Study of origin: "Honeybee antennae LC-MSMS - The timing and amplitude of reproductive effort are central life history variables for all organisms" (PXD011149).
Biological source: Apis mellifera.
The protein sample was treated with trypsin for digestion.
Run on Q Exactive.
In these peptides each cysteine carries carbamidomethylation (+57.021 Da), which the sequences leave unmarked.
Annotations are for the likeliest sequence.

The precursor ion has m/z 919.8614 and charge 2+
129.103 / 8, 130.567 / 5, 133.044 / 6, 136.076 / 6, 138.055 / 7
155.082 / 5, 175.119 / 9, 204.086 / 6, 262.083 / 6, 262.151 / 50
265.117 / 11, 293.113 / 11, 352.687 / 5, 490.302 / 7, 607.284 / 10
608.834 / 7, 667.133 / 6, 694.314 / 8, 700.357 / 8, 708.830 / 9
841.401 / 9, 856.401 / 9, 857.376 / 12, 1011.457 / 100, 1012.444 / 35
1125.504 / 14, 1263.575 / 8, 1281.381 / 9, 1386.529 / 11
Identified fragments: y9 = 1011.457, y2 = 262.151, y10 = 1125.504, y7 = 857.376, b2 = 293.113, a2 = 265.117, y5 = 607.284, y1 = 175.119, y6 = 694.314, imm C(cam) = 133.044, imm Y = 136.076, internal CT = 262.083, internal PG = 155.082
Call: YECTCNPGYSMVDSR, high, 99%
Modifications: only the fixed ones
Chemical formula: C74H111N21O28S3
Error: +0.7 ppm
Intensity explained: 63%
Protein match: LOW QUALITY PROTEIN: nidogen-2 (LOC408797, A0A7M7L2C4)
Neutral mass: 1837.708 Da